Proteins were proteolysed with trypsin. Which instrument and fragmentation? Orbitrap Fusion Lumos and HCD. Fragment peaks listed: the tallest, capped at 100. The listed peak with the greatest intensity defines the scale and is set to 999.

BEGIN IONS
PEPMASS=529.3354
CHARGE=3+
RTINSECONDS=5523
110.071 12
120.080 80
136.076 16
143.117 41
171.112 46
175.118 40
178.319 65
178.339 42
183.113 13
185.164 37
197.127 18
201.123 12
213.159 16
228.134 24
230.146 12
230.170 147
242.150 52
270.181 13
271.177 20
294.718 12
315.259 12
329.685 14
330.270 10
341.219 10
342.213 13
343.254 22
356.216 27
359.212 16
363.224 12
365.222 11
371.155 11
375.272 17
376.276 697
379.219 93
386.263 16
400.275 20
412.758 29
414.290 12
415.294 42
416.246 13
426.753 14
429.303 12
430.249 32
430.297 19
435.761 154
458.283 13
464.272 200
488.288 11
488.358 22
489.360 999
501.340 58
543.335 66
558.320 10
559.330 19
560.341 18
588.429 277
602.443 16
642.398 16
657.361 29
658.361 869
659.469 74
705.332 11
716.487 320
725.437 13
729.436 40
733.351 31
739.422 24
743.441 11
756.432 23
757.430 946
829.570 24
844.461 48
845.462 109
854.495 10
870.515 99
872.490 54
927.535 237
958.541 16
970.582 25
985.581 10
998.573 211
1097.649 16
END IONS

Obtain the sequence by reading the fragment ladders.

Precursor m/z 529.3354, charge 3+, neutral mass 1584.984 Da.

y series, read from the C-terminus, starting from water plus a proton (19.018):
y1 376.276: +357.258 = K(+229.16)
y2 489.360: +113.084 = L/I
y3 588.429: +99.069 = V
y4 659.469: +71.040 = A
y5 716.487: +57.018 = G
y6 829.570: +113.083 = L/I
Gap between the last y ion and the whole peptide (MH+): 756.42 = a stretch that the mass alone does not identify

Reading from the N-terminal end, the b series starts at a proton (1.007):
b1 359.212: +358.205 = E with the terminal +229.16
b2 430.249: +71.037 = A
b3 543.335: +113.086 = L/I
b4 658.361: +115.026 = D
b5 757.430: +99.069 = V
b6 870.515: +113.085 = L/I
b7 927.535: +57.020 = G
b8 998.573: +71.038 = A
b9 1097.649: +99.076 = V
Remainder from the last b ion to MH+ minus water: 470.33 = a gap that fits K(+229.16) + L/I (order open)

Sequence matched: (tmt)-EALDVLGAVLK(tmt) (theoretical mass 1584.986 Da). Telling L from I takes more than these masses.

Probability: 0.99
Fragment assignments: 376.276 [y1], 489.360 [y2], 588.429 [y3], 294.718 [y3++], 659.469 [y4], 716.487 [y5], 829.570 [y6], 359.212 [b1], 430.249 [b2], 543.335 [b3], 658.361 [b4], 757.430 [b5], 870.515 [b6], 927.535 [b7], 998.573 [b8], 1097.649 [b9], 739.422 [b5-H2O], 729.436 [a5], 970.582 [a8], 143.117 [int LG-CO], 171.112 [int LG], 185.164 [int VL-CO], 213.159 [int VL], 228.134 [int GAV], 242.150 [int LGA], 270.181 [int VLG], 341.219 [int VLGA], 230.170 [whole tag]
Looks chimeric with: (tmt)-VAEITELILK(tmt) (3+, m/z 529.67): 400.275 [b2], 602.443 [y3], 642.398 [b4], 872.490 [b6], 985.581 [b7]